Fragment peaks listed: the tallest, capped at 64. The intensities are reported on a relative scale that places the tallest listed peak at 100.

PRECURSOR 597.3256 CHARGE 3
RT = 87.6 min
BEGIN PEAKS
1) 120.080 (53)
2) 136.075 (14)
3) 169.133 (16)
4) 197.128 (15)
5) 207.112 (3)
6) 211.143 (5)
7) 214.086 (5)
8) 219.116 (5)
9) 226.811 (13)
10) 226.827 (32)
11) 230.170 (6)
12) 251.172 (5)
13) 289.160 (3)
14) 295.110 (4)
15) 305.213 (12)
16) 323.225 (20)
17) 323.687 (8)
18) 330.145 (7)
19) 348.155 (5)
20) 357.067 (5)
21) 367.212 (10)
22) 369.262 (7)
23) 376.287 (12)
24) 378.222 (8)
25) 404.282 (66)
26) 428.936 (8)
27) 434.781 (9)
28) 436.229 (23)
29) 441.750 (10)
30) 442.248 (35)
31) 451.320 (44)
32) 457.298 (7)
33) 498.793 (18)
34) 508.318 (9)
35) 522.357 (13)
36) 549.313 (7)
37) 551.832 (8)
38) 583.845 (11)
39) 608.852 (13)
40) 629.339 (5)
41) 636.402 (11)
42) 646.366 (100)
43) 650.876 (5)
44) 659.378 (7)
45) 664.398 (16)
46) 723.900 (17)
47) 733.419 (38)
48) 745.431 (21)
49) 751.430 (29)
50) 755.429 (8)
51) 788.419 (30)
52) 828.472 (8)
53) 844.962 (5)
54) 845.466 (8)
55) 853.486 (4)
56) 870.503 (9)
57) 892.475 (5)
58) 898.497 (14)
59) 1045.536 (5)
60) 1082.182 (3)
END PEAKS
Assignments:
646.366: y6
404.282: b1
120.080: F immonium
733.419: b4-H2O
751.430: b4
436.229: y4
745.431: y7
169.133: internal VP-CO
664.398: b3
197.128: internal VP
136.075: Y immonium
898.497: b5
376.287: a1
305.213: tag ion
636.402: a3
870.503: a5
828.472: y8-CH4SO
323.687: y6²⁺
549.313: y5
330.145: internal PYS-H2O
211.143: internal PI
629.339: y6-NH3
348.155: internal PYS
892.475: y8
1045.536: b6
295.110: internal FM(+15.99)
289.160: y3
Rank 1: (+304.21)-VPYSFM(+15.99)VPIFGGR, probability 0.70; or (+304.21)-VPYSFM(+15.99)VPLFGGR, probability 0.30
The sequence fits with Ile and with Leu.

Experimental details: Digestion of the proteins employed trypsin. Spectra from Orbitrap Fusion Lumos.